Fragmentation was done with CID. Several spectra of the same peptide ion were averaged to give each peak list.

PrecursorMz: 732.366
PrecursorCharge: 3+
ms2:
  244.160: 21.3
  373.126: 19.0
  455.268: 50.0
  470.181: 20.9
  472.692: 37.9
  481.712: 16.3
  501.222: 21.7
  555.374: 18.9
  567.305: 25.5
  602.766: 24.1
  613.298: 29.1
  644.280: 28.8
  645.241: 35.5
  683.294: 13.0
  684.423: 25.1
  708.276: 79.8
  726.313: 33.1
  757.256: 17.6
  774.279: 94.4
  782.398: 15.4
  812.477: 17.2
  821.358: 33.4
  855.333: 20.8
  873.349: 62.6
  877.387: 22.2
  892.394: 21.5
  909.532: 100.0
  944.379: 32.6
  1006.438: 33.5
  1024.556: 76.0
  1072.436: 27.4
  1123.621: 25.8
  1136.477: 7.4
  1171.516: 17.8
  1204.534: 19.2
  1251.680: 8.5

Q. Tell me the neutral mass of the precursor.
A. 2194.076 Da, found by subtracting 1.00728 from the m/z and multiplying the difference by 3.

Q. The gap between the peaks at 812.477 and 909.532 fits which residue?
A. Gap of 97.055 observed, consistent with residue mass 97.053 for proline (P).

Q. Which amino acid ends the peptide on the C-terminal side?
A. K (lysine).

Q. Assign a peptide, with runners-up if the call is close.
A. NEESGQEVAQVDPQELVVPK [firm, 99%]

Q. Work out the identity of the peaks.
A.
| m/z | ion |
|---|---|
| 244.160 | y2 |
| 373.126 | b3 |
| 455.268 | y8++ |
| 470.181 | DPQE internal |
| 555.374 | y5 |
| 567.305 | PQELV internal |
| 645.241 | b6 |
| 684.423 | y6 |
| 757.256 | b7-NH3 |
| 774.279 | b7 |
| 812.477 | y7 |
| 855.333 | b8-H2O |
| 873.349 | b8 |
| 909.532 | y8 |
| 944.379 | b9 |
| 1024.556 | y9 |
| 1072.436 | b10 |
| 1123.621 | y10 |
| 1171.516 | b11 |
| 1251.680 | y11 |